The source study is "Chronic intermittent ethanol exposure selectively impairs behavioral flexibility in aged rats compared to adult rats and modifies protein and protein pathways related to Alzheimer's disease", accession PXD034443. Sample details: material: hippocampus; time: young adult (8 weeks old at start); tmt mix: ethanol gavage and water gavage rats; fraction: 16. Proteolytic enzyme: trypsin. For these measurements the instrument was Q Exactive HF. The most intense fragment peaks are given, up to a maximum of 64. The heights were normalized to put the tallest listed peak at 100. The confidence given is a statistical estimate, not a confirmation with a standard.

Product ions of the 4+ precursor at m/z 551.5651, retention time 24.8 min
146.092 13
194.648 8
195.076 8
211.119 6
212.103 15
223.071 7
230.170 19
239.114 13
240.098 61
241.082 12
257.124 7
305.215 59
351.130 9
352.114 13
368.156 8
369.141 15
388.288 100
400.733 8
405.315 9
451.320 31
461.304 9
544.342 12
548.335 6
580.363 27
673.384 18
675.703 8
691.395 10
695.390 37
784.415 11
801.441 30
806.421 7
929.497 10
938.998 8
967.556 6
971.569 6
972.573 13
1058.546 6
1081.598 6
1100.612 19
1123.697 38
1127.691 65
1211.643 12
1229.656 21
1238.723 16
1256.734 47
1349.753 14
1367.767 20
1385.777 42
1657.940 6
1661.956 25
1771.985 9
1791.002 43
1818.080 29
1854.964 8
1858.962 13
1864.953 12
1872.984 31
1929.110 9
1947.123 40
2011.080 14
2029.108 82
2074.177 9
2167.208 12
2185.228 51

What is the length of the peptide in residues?
Residue count: 10.

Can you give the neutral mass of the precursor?
The m/z less the proton mass (1.00728), all multiplied by 4, is 2202.231 Da.

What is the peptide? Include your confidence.
QQEK(tmtpro)EEK(tmtpro)DEK(tmtpro)
ID confidence: very strong

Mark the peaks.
{"239.114": "b2-H2O+", "240.098": "b2-NH3+", "257.124": "b2+", "305.215": "tag ion", "368.156": "b3-H2O+", "369.141": "b3-NH3+", "400.733": "b4-H2O++", "451.320": "y1+", "580.363": "y2+", "673.384": "int(EK(tmtpro)E-H2O)", "691.395": "int(EK(tmtpro)E)", "695.390": "y3+", "801.441": "b4-NH3+", "806.421": "int(EEK(tmtpro)D)", "929.497": "b5-H2O+", "1058.546": "b6-H2O+", "1123.697": "int(K(tmtpro)EEK(tmtpro))", "1127.691": "y4+", "1238.723": "y5-H2O+", "1256.734": "y5+", "1367.767": "y6-H2O+", "1385.777": "y6+", "1818.080": "y7+", "1929.110": "y8-H2O+", "1947.123": "y8+"}

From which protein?
Proteasome activator complex subunit 1 (Psme1, Q63797), residues 80 to 89.

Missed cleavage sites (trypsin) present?
Number missed: 2, directly after K4 and K7.

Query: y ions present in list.
y1, y2, y3, y4, y5, y6, y7 and y8.